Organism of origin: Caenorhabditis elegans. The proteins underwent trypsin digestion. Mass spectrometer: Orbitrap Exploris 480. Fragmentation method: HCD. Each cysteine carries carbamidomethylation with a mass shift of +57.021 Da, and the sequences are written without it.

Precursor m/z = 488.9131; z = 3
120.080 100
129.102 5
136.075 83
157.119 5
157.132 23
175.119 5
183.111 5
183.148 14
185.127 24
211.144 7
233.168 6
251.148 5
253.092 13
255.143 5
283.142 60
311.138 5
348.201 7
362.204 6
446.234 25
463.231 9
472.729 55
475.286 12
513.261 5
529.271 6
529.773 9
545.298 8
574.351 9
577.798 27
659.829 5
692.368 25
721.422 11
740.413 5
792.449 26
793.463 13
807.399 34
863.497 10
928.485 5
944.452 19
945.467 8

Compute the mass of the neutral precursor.
Take the m/z, subtract 1.00728, multiply what remains by 3, and you get 1463.717 Da.

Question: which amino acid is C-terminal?
R (arginine).

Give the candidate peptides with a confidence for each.
FYPLHDFVSSPR
Assignment confidence: 99%
Not ruled out: none close

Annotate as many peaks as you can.
imm F = 120.080, imm Y = 136.075, y1 = 175.119, internal PL-CO = 183.148, internal PL = 211.144, internal LH = 251.148, internal HD = 253.092, y2-NH3 = 255.143, a2 = 283.142, b2 = 311.138, internal PLH = 348.201, y4 = 446.234, y8 2+ = 472.729, y9 2+ = 529.271, y5 = 545.298, y10 2+ = 577.798, y6 = 692.368, y7 = 807.399, y8 = 944.452

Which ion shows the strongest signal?
m/z 120.080, ion imm F, the immonium ion of phenylalanine.